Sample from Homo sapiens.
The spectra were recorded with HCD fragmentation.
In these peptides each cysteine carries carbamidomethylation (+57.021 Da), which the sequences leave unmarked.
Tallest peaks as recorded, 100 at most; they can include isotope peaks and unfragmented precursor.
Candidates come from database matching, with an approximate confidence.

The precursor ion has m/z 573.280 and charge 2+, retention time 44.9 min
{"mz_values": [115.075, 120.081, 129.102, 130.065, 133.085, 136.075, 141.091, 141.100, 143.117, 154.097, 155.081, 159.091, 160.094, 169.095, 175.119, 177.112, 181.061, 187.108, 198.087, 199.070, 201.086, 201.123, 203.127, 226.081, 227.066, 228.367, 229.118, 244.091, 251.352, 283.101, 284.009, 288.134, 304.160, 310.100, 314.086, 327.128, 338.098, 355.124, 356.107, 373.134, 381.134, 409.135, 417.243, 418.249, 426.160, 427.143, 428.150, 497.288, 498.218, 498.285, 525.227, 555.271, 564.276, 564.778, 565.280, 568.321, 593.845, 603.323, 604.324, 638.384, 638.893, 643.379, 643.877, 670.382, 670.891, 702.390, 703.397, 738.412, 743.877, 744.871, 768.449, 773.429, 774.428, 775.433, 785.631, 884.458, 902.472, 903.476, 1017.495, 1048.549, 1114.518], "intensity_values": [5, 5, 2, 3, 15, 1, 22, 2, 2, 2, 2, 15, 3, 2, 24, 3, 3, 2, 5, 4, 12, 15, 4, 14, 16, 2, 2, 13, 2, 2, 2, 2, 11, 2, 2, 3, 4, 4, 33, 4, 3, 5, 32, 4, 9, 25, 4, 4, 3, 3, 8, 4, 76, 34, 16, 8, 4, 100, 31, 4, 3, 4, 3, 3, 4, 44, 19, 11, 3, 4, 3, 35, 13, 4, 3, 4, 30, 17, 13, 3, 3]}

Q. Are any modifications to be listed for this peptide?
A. No modification to report.

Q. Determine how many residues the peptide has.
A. It contains 9 residues.

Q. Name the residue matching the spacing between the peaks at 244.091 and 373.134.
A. A difference of 129.043 is observed; it matches glutamate (E), residue mass 129.043.

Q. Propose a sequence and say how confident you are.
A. QDEAVWLER (0.99)

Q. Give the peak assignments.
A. 175.119 is y1+ | 304.160 is y2+ | 417.243 is y3+ | 603.323 is y4+ | 702.390 is y5+ | 773.429 is y6+ | 902.472 is y7+ | 1017.495 is y8+ | 244.091 is b2+ | 373.134 is b3+ | 884.458 is y7-H2O+ | 226.081 is b2-H2O+ | 227.066 is b2-NH3+ | 355.124 is b3-H2O+ | 356.107 is b3-NH3+ | 426.160 is b4-H2O+ | 427.143 is b4-NH3+ | 525.227 is b5-H2O+ | 564.276 is precursor-H2O++ | 201.086 is int(EA) | 159.091 is Imm-W | 160.094 is Imm-W 13C | 418.249 is y3+ 13C | 428.150 is b4-NH3+ 13C | 564.778 is precursor-H2O++ 13C | 565.280 is precursor-H2O++ 13C2 | 604.324 is y4+ 13C | 703.397 is y5+ 13C | 774.428 is y6+ 13C | 775.433 is y6+ 13C2 | 903.476 is y7+ 13C

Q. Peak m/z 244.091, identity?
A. Ion: b2+. m/z: 244.091. Corresponds to the first 2 residues (QD), charge 1+.

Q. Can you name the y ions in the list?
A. y1, y2, y3, y4, y5, y6, y7 and y8.

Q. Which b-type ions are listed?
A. b2 and b3.